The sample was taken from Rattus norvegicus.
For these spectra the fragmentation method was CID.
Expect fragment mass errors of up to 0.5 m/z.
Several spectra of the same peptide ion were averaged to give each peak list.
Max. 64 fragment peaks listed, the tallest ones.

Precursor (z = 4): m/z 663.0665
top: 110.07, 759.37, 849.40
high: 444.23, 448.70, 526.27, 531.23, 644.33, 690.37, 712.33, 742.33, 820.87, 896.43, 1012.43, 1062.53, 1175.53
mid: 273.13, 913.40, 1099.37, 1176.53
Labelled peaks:
- y4, 526.27
- y6, 712.33
- y7, 849.40
- y8, 1012.43
- y9, 1175.53
- y14²⁺, 820.87
- b4, 444.23
- b5, 531.23
- b6, 644.33
- b7, 759.37
- b8, 896.43
- b8²⁺, 448.70
- b7-NH3 or b20³⁺, 742.33
- b19²⁺ or b10-H2O, 1062.53
- imm. H, 110.07
- y9 isotope, 1176.53
Peptide: RGTESLDHLAGLSHYYHADTSYR (prob. 99%)
Formula: C115H169N35O38
Bond coverage: 11 of 22
From protein: Protein piccolo (Pclo, Q9JKS6)
Location: 4080-4102
Species: Rattus norvegicus